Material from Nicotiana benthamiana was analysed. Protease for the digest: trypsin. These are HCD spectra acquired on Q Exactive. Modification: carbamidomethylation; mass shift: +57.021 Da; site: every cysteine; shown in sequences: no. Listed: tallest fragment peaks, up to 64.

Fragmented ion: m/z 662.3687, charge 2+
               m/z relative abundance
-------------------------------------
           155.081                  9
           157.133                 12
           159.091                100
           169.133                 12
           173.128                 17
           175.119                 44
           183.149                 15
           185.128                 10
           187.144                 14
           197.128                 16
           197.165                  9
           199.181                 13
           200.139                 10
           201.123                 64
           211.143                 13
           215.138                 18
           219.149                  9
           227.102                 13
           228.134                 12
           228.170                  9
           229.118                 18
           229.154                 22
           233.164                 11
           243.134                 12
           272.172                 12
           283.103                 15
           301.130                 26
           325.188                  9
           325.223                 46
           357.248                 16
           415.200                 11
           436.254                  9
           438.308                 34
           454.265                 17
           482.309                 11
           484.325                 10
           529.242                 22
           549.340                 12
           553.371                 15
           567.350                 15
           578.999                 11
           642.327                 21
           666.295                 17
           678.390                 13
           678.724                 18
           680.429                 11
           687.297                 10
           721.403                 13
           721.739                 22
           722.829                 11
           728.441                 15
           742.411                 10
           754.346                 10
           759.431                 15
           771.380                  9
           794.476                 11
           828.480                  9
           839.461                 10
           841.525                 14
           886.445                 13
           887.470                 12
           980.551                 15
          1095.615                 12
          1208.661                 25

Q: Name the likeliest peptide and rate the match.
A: DIWNIEPVKLP
Reliability: very high

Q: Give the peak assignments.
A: 229.154: y2; 357.248: y3; 553.371: y5; 1095.615: y9; 229.118: b2; 415.200: b3; 529.242: b4; 642.327: b5; 771.380: b6; 1208.661: b10; 211.143: y2-H2O; 438.308: y4-H2O; 754.346: b6-NH3; 201.123: a2; 325.223: int(PVK); 454.265: int(EPVK); 159.091: imm(W)